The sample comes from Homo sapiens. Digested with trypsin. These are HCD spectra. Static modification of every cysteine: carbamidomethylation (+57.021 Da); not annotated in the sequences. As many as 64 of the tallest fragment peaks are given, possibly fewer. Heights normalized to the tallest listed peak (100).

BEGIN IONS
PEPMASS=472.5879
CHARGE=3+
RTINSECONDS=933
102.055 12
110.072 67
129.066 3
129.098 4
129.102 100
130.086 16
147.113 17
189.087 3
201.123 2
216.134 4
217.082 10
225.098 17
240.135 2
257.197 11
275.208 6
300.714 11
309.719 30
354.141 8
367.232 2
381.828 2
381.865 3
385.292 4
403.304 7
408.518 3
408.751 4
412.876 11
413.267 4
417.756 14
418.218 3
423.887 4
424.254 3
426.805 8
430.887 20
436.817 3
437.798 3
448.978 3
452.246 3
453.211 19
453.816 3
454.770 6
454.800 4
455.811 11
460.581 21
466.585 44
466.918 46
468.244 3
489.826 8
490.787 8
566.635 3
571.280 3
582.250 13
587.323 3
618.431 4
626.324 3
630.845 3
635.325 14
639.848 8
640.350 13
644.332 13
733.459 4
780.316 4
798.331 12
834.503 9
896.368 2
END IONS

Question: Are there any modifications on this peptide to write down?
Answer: No reportable modification.

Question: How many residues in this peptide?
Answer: The peptide is 12 residues long.

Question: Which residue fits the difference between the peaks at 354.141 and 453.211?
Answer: The step is 99.070; valine (V) has residue mass 99.068 and matches it.

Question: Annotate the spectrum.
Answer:
ion	m/z
y1	147.113
y2	275.208
y3	403.304
y5	618.431
y5++	309.719
y6	733.459
y6++	367.232
y7	834.503
y7++	417.756
y11++	639.848
b2	225.098
b3	354.141
b4	453.211
b5	582.250
b7	798.331
b10++	571.280
b11++	635.325
y1-H2O	129.102
y1-NH3	130.086
y2-H2O	257.197
y3-H2O	385.292
y5-H2O++	300.714
y7-H2O++	408.751
y10-H2O++	587.323
y11-H2O++	630.845
b7-H2O	780.316
b11-H2O++	626.324
precursor-H2O+++	466.585
internal SE-CO	189.087
internal SK	216.134
internal SE	217.082
Imm-E	102.055
Imm-H	110.072
precursor-H2O+++ isotope	466.918

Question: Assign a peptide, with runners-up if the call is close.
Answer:
1) HSEVETDSKKKK (0.99)

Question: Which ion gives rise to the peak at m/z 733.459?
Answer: Peak at m/z 733.459, assigned y6: the last 6 residues (DSKKKK), charge 1+.

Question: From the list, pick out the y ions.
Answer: y1, y2, y3, y5, y6, y7 and y11.

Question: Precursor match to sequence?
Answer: The computed m/z is 472.5878; the error is therefore +0.2 ppm.

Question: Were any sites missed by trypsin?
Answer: Cleavage was missed after K9, K10 and K11, for a total of 3.